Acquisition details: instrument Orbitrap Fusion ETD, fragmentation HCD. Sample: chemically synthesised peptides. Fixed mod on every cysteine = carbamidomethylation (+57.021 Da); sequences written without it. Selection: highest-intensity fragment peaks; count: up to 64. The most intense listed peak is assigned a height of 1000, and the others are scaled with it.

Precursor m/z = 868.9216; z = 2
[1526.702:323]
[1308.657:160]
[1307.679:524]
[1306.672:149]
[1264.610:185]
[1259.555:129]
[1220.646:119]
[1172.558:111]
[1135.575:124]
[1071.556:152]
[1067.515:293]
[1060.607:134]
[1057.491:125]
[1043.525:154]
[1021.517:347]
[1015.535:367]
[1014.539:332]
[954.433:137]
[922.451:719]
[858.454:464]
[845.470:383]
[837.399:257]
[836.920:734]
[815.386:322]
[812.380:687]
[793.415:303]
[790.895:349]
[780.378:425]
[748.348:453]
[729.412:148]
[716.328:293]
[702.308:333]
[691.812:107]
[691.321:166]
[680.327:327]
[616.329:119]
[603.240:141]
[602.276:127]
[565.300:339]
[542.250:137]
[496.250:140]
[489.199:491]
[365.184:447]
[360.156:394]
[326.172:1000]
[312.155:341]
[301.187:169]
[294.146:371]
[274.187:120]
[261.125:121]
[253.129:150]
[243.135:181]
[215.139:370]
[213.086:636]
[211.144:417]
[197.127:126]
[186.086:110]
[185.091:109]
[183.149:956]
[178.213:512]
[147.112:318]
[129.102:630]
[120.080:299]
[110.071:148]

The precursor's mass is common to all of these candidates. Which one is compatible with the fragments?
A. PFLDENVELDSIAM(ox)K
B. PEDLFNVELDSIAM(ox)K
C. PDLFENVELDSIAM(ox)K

Candidate C: PDLFENVELDSIAM(ox)K.

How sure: near certain, 99%
Fragment assignments: 120.080 = imm F | 129.102 = y1-H2O | 147.112 = y1 | 185.091 = a2 | 213.086 = b2 | 294.146 = y2 | 301.187 = y3-CH4SO | 326.172 = b3 | 365.184 = y3 | 565.300 = y5 | 602.276 = b5 | 616.329 = y6-CH4SO | 680.327 = y6 | 716.328 = b6 | 729.412 = y7-CH4SO | 793.415 = y7 | 815.386 = b7 | 836.920 = prec-CH4SO++ | 858.454 = y8-CH4SO | 922.451 = y8 | 1021.517 = y9 | 1057.491 = b9 | 1071.556 = y10-CH4SO | 1135.575 = y10 | 1172.558 = b10 | 1259.555 = b11 | 1264.610 = y11